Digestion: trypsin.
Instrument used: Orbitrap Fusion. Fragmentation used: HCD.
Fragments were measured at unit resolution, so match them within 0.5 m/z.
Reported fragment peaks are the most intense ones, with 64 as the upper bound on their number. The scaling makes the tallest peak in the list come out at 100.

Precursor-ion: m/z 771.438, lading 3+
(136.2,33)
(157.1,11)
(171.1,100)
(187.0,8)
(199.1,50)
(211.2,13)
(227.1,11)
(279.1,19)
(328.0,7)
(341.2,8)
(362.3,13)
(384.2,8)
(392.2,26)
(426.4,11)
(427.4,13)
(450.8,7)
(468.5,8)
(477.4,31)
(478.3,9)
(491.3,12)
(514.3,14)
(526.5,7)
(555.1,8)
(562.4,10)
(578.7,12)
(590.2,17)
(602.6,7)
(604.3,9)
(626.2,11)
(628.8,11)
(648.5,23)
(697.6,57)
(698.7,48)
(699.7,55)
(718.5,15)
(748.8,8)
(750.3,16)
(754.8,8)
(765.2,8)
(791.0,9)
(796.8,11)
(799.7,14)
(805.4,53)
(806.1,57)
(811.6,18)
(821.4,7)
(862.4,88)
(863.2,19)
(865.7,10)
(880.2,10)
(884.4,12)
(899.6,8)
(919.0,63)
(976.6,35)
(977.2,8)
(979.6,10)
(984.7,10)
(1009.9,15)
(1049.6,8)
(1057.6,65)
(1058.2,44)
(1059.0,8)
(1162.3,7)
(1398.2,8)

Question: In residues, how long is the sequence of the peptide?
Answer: Residue count: 21.

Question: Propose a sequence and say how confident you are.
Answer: VVYDLINVTNGDAKLPQALIR
Conf.: confident, 99%
Alternative assignments: n/a

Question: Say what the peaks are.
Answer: 697.6 [y6], 1009.9 [y9], 648.5 [y12²⁺], 748.8 [y14²⁺], 805.4 [y15²⁺], 862.4 [y16²⁺], 919.0 [y17²⁺], 1057.6 [y19²⁺], 199.1 [b2], 362.3 [b3], 477.4 [b4], 157.1 [y1-H2O], 899.6 [b8-NH3], 171.1 [a2], 799.7 [b15-H2O²⁺ or b7-H2O], 136.2 [Imm-Y], 478.3 [b4 isotope]

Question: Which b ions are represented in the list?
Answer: b2, b3 and b4.

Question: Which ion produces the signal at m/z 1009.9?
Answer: It is y9 at m/z 1009.9: the last 9 residues (AKLPQALIR), charge 1+.